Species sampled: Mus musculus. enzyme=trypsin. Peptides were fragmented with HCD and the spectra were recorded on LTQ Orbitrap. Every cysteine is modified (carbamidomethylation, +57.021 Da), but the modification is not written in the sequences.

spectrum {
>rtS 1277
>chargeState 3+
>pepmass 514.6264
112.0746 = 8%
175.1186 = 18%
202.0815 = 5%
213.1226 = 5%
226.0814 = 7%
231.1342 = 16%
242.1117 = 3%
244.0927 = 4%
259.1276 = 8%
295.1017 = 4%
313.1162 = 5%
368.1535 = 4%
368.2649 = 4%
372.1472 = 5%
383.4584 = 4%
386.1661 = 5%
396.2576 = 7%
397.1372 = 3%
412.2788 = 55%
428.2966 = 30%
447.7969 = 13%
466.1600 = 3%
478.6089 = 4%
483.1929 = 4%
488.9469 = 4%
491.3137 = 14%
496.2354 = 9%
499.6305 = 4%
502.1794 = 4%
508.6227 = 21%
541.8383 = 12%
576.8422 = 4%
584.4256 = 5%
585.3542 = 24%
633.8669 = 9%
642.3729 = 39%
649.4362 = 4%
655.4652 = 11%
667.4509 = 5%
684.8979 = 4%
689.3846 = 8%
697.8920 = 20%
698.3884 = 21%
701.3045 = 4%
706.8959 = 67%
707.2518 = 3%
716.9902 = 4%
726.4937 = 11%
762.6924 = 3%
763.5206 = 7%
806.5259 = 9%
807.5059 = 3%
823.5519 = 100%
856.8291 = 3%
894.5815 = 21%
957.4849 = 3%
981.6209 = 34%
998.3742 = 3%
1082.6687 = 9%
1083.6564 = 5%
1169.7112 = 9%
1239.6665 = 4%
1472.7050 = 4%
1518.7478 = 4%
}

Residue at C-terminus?
Arginine (R)

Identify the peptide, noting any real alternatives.
[Dimethyl]-TENSTSAPAAK[Dimethyl]PK[Dimethyl]R [fairly confident]

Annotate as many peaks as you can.
175.1186	y(1)+
202.0815	internal NS
226.0814	internal EN-H2O
231.1342	a(2)+
244.0927	internal EN
259.1276	b(2)+
396.2576	internal PAAK[Dimethyl]
412.2788	y(7)++
428.2966	y(3)+
447.7969	y(8)++
491.3137	y(9)++
508.6227	precursor-H2O+++
541.8383	y(10)++
576.8422	y(11)-NH3++
584.4256	y(4)+
585.3542	y(11)++
633.8669	y(12)-NH3++
642.3729	y(12)++
649.4362	internal PAAK[Dimethyl]PK[Dimethyl]
655.4652	y(5)+
697.8920	y(13)-H2O++
698.3884	y(13)-NH3++
701.3045	b(7)-H2O+
706.8959	y(13)++
726.4937	y(6)+
806.5259	y(7)-NH3+
823.5519	y(7)+
894.5815	y(8)+
981.6209	y(9)+
1082.6687	y(10)+
1169.7112	y(11)+

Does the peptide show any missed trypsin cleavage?
No.

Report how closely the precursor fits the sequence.
Referenced to the computed m/z of 514.6264, the error is 0.0 ppm.

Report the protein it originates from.
Histone H1.0 (H1-0, P10922), residues 2 to 15; the same sequence is also encoded elsewhere (other genes: 1).

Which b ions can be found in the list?
b2.